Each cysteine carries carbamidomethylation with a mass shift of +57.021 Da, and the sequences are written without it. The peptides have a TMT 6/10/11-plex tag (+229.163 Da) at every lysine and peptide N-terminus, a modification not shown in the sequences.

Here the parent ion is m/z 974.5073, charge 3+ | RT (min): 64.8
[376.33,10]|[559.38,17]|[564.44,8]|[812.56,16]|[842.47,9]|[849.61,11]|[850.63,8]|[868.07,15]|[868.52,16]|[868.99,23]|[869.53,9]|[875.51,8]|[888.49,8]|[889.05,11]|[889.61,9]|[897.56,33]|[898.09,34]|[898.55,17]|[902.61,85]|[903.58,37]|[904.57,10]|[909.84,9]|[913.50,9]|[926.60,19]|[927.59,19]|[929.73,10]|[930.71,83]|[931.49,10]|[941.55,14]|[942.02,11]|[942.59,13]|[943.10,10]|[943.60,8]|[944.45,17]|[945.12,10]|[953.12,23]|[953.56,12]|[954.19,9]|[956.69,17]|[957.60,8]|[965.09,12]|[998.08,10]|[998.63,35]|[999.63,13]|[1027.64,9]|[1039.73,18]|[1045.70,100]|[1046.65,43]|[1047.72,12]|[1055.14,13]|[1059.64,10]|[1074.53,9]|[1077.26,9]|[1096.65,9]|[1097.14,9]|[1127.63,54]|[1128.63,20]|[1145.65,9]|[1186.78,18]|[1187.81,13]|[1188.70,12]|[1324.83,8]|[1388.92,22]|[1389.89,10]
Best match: YFEITDEPPYIHFLNTFTSK with an M+1 precursor (fairly confident, 85%)
PTMs: only the fixed ones
Chemical formula: C134[13C]8H204N26[15N]2O38
Backbone bonds with an ion: 8 of 19
Source protein: Coronin-1B (Coro1b, Q9WUM3)
Location: 294-313
Species: Mus musculus
Peaks accounted for:
[376.33,10] (y1)|[559.38,17] (?)|[564.44,8] (y3)|[812.56,16] (y5)|[842.47,9] (?)|[849.61,11] (?)|[850.63,8] (?)|[868.07,15] (b12++)|[868.52,16] (?)|[868.99,23] (?)|[869.53,9] (?)|[875.51,8] (?)|[888.49,8] (?)|[889.05,11] (?)|[889.61,9] (?)|[897.56,33] (y13++)|[898.09,34] (?)|[898.55,17] (?)|[902.61,85] (?)|[903.58,37] (?)|[904.57,10] (?)|[909.84,9] (?)|[913.50,9] (?)|[926.60,19] (y6)|[927.59,19] (?)|[929.73,10] (?)|[930.71,83] (?)|[931.49,10] (?)|[941.55,14] (b13++)|[942.02,11] (?)|[942.59,13] (?)|[943.10,10] (?)|[943.60,8] (?)|[944.45,17] (?)|[945.12,10] (?)|[953.12,23] (?)|[953.56,12] (?)|[954.19,9] (?)|[956.69,17] (?)|[957.60,8] (?)|[965.09,12] (?)|[998.08,10] (b14++)|[998.63,35] (b6)|[999.63,13] (b6 isotope)|[1027.64,9] (?)|[1039.73,18] (y7)|[1045.70,100] (?)|[1046.65,43] (?)|[1047.72,12] (?)|[1055.14,13] (b15++)|[1059.64,10] (?)|[1074.53,9] (?)|[1077.26,9] (?)|[1096.65,9] (b16-H2O++)|[1097.14,9] (?)|[1127.63,54] (b7)|[1128.63,20] (b7 isotope)|[1145.65,9] (?)|[1186.78,18] (y8)|[1187.81,13] (y8 isotope)|[1188.70,12] (?)|[1324.83,8] (?)|[1388.92,22] (?)|[1389.89,10] (?)

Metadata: The sample originates from Mus musculus. Experimental condition: material: cerebral cortex; time: adult; extract: N-glycopeptides (HILIC and multi-lectin enrichment, PNGase F deglycosylated); fraction: 15. Peptides were generated by digestion with trypsin. Instrument = Orbitrap Fusion Lumos; fragmentation = CID. Expect fragment mass errors of up to 0.5 m/z.